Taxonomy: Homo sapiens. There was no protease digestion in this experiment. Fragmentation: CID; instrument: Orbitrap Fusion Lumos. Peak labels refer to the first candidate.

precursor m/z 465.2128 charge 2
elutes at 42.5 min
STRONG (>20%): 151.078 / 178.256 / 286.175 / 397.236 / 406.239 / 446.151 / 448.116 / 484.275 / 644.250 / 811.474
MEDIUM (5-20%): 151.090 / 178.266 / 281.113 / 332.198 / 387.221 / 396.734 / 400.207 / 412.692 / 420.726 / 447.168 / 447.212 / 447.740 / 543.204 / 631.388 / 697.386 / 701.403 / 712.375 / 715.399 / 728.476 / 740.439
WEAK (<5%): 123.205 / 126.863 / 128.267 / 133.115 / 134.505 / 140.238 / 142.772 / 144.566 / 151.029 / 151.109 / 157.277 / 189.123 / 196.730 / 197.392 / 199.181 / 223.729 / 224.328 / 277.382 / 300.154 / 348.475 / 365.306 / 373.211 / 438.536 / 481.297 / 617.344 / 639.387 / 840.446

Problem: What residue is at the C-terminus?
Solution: Leucine or isoleucine, written L/I.

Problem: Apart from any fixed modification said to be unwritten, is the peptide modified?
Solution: No, there is none to report.

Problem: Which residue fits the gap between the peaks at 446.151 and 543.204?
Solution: They sit 97.053 apart, and that matches proline (P) (residue mass 97.053).

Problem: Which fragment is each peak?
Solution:
189.123	y2
286.175	y3
387.221	y4
446.151	b4
484.275	y5
543.204	b5
644.250	b6

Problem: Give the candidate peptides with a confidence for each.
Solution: SEDNPTPGI
Confidence: 0.95